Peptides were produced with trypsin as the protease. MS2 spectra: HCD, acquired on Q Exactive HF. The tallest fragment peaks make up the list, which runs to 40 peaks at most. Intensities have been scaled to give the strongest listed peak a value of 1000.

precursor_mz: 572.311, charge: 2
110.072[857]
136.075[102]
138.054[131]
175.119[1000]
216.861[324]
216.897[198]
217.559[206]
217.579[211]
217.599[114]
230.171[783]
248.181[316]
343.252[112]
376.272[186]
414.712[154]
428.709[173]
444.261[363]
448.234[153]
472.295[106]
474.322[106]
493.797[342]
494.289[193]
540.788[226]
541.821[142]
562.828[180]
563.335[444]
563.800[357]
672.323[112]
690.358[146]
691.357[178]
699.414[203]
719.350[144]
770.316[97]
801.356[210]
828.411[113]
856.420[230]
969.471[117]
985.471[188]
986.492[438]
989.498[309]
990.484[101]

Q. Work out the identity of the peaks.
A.
175.12  y1+
672.32  y5+
801.36  y6+
343.25  b1+
472.30  b2+
719.35  b4+
856.42  b5+
428.71  b5++
494.29  y4-H2O+
691.36  a4+
563.80  p-NH3++
110.07  imm(H)
230.17  whole tag

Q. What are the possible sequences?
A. [+229.1629]-IEC[+57.0215]SHIR (confidence 98%)

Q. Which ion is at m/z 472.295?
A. Peak at m/z 472.295, assigned b2+: the first 2 residues (IE), charge 1+.

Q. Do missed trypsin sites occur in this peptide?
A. None were missed.